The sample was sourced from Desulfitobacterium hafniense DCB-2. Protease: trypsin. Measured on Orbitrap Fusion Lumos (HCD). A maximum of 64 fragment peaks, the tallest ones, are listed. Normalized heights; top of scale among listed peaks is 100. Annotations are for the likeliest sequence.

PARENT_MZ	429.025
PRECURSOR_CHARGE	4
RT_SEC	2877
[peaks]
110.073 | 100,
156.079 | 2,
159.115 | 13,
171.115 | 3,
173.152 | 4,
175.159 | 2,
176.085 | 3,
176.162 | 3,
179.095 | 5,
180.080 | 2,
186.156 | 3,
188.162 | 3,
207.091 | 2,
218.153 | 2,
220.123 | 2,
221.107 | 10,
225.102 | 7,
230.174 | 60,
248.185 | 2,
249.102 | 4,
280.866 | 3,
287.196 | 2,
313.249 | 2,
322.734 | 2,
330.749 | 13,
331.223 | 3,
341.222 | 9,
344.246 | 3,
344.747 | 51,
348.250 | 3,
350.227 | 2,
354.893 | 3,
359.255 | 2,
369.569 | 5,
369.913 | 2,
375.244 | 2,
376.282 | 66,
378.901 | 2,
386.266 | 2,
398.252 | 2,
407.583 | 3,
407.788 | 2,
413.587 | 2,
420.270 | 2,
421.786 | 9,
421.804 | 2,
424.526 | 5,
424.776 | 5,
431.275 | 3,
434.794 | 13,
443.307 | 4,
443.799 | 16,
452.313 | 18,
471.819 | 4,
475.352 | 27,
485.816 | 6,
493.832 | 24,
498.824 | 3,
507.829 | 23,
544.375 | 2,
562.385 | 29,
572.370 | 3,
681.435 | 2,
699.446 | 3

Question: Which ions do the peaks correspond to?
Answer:
y1: 376.28
y2: 475.35
y3: 562.39
y4: 699.45
y4 2+: 350.23
b1: 331.22
b2 2+: 344.75
b4 2+: 443.80
b5 2+: 507.83
b7 3+: 413.59
y1-NH3: 359.26
y3-H2O: 544.38
y4-H2O: 681.44
y4-H2O 2+: 341.22
b4-H2O 2+: 434.79
b5-H2O 2+: 498.82
prec-H2O 4+: 424.53
prec-NH3 4+: 424.78
int HS-H2O: 207.09
int HS: 225.10
H immonium: 110.07
intact tag: 230.17

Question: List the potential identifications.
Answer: [TMT6plex]-TK[TMT6plex]PTQHSVK[TMT6plex] - confident, 99%

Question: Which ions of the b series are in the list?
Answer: b1, b2, b4, b5 and b7.